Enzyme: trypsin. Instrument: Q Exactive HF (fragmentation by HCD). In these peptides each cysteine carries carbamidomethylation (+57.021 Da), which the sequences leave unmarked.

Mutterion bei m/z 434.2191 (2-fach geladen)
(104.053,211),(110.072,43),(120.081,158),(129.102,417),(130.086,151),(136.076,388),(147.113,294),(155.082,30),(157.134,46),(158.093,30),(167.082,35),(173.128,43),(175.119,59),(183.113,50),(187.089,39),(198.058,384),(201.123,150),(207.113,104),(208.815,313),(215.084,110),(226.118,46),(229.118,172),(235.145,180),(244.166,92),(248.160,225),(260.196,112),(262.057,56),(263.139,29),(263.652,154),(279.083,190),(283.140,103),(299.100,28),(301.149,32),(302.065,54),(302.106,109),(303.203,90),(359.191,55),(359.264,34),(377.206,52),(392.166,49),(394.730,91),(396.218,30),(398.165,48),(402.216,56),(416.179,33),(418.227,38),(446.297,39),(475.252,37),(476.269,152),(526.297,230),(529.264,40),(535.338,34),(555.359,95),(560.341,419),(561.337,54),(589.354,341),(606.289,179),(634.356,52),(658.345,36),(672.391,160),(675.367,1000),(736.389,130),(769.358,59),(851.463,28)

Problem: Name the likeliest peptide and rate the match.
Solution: {"MM(+15.99)IVETK": "95%"}

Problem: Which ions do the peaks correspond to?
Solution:
104.05 → immonium M
129.10 → y1-H2O
130.09 → y1-NH3
147.11 → y1
215.08 → b2-CH4SO
248.16 → y2
279.08 → b2
359.19 → y3-H2O
377.21 → y3
392.17 → b3
476.27 → y4
589.35 → y5
672.39 → y6-CH4SO
736.39 → y6

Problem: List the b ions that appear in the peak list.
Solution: b2 and b3.

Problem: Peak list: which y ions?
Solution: y1, y2, y3, y4, y5 and y6.

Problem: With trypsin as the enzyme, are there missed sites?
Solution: Zero.

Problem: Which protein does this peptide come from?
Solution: S9 family serine peptidase (BSQ49_04755, A0A3Q8CLR4, Liquorilactobacillus hordei), residues 1 to 7.